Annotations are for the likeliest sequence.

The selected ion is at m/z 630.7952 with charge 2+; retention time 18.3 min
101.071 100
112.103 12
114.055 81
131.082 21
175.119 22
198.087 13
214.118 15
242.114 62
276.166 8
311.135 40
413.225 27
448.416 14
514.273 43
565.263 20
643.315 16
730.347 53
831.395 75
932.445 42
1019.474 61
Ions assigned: Imm-Q at 101.07; b1 at 114.06; y1 at 175.12; a2 at 214.12; b2 at 242.11; y2 at 276.17; b3-H2O at 311.14; y3 at 413.23; y4 at 514.27; y10-H2O++ at 565.26; y5 at 643.32; y6 at 730.35; y7 at 831.40; y8 at 932.45; y9 at 1019.47
Possible peptides:
- (ac)-AQSTTSETHTR - confident, 99%
Formula: C49H81N17O22; Monoisotopic mass: 1259.5742 Da; From protein: Fructose-1,6-bisphosphatase class 1 (fbp, Q59943); Residues: 2-12; Observed mass: 1259.576 Da; Order not fixed by the main ion series: none

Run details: Sample organism: Synechococcus elongatus PCC 7942 = FACHB-805. Conditions of this sample: strain: PCC 7942; material: isolated thylakoid membranes; genotype: wild type; medium: BG11; treatment: growth light (40 µmol photons m-2 s-1); time: 14 days. Proteins were subjected to digestion with trypsin. Instrument used: Q Exactive.